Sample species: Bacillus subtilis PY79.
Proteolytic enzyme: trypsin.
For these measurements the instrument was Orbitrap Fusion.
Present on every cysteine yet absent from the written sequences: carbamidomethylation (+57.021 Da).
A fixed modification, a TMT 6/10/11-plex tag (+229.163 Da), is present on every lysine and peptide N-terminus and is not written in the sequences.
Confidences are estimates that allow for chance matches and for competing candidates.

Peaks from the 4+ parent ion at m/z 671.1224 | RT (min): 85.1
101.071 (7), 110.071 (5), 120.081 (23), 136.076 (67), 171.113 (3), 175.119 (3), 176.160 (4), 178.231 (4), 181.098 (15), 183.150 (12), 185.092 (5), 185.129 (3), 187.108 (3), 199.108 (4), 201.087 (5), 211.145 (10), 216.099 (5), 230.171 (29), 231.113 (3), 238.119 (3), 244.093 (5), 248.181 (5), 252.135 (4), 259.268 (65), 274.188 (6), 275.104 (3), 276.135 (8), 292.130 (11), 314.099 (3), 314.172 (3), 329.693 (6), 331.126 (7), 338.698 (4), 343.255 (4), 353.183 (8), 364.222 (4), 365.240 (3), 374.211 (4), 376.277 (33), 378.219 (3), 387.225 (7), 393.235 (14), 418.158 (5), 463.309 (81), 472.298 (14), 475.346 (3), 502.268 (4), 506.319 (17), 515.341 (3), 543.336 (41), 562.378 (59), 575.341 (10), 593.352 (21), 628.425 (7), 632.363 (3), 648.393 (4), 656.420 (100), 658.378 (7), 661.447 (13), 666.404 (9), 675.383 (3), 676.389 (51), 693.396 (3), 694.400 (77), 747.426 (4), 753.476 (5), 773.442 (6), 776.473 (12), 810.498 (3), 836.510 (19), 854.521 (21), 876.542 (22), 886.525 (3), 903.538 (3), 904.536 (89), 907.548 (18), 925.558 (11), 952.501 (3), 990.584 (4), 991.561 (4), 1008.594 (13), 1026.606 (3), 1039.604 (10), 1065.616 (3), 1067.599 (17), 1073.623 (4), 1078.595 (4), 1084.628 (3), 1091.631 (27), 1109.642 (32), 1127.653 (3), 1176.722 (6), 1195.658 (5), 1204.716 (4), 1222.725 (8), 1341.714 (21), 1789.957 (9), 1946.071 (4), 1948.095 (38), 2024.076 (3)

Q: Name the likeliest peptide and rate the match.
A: LEALPTATTLAEYSSQDVVSK (very strong, 99%)

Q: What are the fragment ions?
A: 656.42 = b4; 904.54 = y6; 463.31 = y2; 136.08 = immonium Y; 562.38 = y3; 543.34 = b3; 376.28 = y1; 1109.64 = b9-H2O; 230.17 = tag ion; 854.52 = b6; 836.51 = b6-H2O; 907.55 = b7-H2O; 181.10 = int PT-H2O; 472.30 = b2; 661.45 = y4; 1008.59 = b8-H2O; 183.15 = int LP-CO; 776.47 = y5; 925.56 = b7; 211.15 = int LP; 1222.73 = b10-H2O; 101.07 = immonium Q; 387.23 = int ATTL; 331.13 = int SQD; 628.43 = a4; 244.09 = int QD; 201.09 = int EA; 418.16 = int SSQD; 753.48 = b5; 216.10 = int SQ; 343.26 = b1; 1078.60 = y8; 199.11 = int PT; 991.56 = y7; 1026.61 = b8; 171.11 = int PT-CO; 515.34 = a3; 187.11 = int VS; 1127.65 = b9; 886.53 = y6-H2O; 314.17 = int EAL; 185.13 = int AL

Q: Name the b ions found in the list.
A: b1, b2, b3, b4, b5, b6, b7, b8 and b9.